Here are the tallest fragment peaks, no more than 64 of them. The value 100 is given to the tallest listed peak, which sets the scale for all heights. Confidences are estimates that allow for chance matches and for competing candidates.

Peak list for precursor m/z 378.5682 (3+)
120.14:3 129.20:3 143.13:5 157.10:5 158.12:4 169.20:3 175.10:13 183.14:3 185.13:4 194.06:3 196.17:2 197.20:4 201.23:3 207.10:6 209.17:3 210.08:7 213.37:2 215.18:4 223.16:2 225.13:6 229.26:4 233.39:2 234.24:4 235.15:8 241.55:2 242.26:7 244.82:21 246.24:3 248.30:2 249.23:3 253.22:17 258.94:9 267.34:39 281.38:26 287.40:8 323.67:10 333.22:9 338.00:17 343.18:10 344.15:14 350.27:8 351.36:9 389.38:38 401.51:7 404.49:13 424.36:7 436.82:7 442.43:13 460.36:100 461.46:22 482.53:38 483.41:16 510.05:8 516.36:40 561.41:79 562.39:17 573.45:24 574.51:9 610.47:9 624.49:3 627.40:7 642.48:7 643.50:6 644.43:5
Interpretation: [Carbamidomethyl]-IRPHIATLR
Confidence in the match: 0.80
Other candidates: IRPH[Carbamidomethyl]IATLR (prob. 0.05)
The peaks do not settle the modification site.
Taxon: Homo sapiens
Precursor neutral mass: 1132.683 Da
Interpreted peaks, assuming the first: {"143.13": "a1+", "175.10": "y1+", "281.38": "b4++", "287.40": "y5++", "338.00": "b5++", "389.38": "y3+", "404.49": "y7++", "424.36": "b3+", "460.36": "y4+", "461.46": "y4+ M+1", "482.53": "y8++", "561.41": "b4+", "562.39": "b4+ M+1", "573.45": "y5+", "574.51": "y5+ M+1"}

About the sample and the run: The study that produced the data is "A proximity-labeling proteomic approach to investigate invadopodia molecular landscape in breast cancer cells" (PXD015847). Biological source: Homo sapiens. BioID proximity biotinylation was used to map the in-cell neighbours of the invadopodia protein Tks5 in MDA-MB-231 breast cancer cells seeded on gelatin. Biotinylated proteins captured from cells expressing full-length Tks5-BirA*, PX-domain-deleted Tks5-BirA* (short form, not localized to invadopodia) or BirA* alone were compared by label-free quantification, with biological duplicates each injected three times. Digestion enzyme: trypsin. Instrument used: LTQ Orbitrap Velos. MS2 resolution: low (0.5 m/z tolerance).